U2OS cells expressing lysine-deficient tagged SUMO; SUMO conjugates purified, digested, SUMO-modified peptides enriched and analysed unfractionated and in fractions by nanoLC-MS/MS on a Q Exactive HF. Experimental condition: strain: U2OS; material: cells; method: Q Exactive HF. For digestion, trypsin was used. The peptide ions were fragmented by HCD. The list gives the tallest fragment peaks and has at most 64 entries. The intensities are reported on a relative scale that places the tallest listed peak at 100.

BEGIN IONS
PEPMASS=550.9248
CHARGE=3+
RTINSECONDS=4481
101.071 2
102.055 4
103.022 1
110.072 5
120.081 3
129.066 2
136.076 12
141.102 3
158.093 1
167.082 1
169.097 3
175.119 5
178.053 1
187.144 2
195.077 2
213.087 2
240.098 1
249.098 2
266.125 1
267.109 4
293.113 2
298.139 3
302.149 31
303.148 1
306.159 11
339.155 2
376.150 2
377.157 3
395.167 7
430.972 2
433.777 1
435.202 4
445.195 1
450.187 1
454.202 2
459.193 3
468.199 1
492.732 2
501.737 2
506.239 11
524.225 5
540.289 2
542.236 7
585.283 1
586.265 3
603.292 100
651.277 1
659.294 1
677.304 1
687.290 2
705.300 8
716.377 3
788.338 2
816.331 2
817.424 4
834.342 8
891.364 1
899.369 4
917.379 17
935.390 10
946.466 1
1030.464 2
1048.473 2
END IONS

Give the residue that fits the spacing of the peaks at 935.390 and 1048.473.
The step is 113.083; leucine or isoleucine (L/I) has residue mass 113.084 and matches it.

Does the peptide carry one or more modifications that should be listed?
No modification to report.

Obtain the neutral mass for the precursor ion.
1649.753 Da, calculated as (m/z − 1.00728) × 3.

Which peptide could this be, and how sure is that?
EHQFYETLPAEMR
Match confidence: 0.99

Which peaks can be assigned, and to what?
101.071,immonium Q
102.055,a1
110.072,immonium H
120.081,immonium F
136.076,immonium Y
141.102,internal PA-CO
158.093,y1-NH3
169.097,internal PA
175.119,y1
249.098,b2-H2O
266.125,internal HQ
267.109,b2
293.113,internal YE
298.139,internal PAE
302.149,y5 2+
306.159,y2
377.157,b3-H2O
395.167,b3
435.202,y3
459.193,b7-H2O 2+
468.199,b7 2+
506.239,y4
524.225,b4-H2O
542.236,b4
585.283,y5-H2O
586.265,y5-NH3
603.292,y5
677.304,a5
687.290,b5-H2O
705.300,b5
716.377,y6
816.331,b6-H2O
817.424,y7
834.342,b6
917.379,b7-H2O
935.390,b7
946.466,y8
1030.464,b8-H2O
1048.473,b8

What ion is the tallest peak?
m/z 603.292 is labelled y5, which refers to the last 5 residues (PAEMR), charge 1+.

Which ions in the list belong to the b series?
b2, b3, b4, b5, b6, b7 and b8.